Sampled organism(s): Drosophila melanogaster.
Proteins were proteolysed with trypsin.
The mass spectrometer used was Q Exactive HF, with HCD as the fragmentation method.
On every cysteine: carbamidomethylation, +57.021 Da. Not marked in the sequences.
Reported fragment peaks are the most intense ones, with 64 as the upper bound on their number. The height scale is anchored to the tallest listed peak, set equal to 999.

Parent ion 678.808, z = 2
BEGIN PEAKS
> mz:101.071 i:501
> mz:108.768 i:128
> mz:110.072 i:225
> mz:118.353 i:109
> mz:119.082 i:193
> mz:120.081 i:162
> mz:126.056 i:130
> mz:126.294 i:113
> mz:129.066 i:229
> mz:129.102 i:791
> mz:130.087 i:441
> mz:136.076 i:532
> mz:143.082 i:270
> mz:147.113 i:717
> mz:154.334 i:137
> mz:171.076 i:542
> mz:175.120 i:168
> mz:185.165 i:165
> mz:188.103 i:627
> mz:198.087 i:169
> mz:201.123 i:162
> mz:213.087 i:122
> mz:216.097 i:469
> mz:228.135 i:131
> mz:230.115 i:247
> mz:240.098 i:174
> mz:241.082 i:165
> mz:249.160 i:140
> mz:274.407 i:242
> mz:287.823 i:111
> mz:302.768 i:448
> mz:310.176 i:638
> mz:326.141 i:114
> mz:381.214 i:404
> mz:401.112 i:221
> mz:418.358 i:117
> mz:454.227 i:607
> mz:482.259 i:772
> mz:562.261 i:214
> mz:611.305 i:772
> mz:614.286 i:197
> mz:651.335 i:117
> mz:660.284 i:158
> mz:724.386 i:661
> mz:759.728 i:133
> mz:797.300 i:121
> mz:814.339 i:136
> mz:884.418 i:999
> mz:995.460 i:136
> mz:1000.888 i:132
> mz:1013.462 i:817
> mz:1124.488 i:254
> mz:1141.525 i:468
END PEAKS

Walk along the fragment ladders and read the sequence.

For the precursor at m/z 678.808 in charge state 2+, the neutral mass is 1355.601 Da.

y series | from C-terminus | start H2O + H+ (19.018):
y1 147.113: +128.095 = K
y2 310.176: +163.063 = Y
y3 381.214: +71.038 = A
y4 482.259: +101.045 = T
y5 611.305: +129.046 = E
y6 724.386: +113.081 = L/I
y7 884.418: +160.032 = C(+57.02)
y8 1013.462: +129.044 = E
y9 1141.525: +128.063 = Q
Spacing between the final y ion and MH+: 215.08 = perhaps N + T, or Q + S (order unknown)

The steps fix <215.08>QECLETAYK, where a mass stands for residues that they leave open. Leu and Ile weigh the same, so both are written L.

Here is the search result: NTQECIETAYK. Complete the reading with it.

215.08 = NT (calculated 215.091)
Whole peptide: calculated 1355.603 Da, measured 1355.601.

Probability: 99%
Peak annotations: [(101.071, "imm Q"), (129.102, "y1-H2O"), (130.087, "y1-NH3"), (136.076, "imm Y"), (147.113, "y1"), (188.103, "a2"), (198.087, "b2-H2O"), (216.097, "b2"), (230.115, "internal TQ"), (310.176, "y2"), (326.141, "b3-H2O"), (381.214, "y3"), (482.259, "y4"), (562.261, "y9-H2O^2"), (611.305, "y5"), (724.386, "y6"), (884.418, "y7"), (995.460, "y8-H2O"), (1013.462, "y8"), (1124.488, "y9-NH3"), (1141.525, "y9")]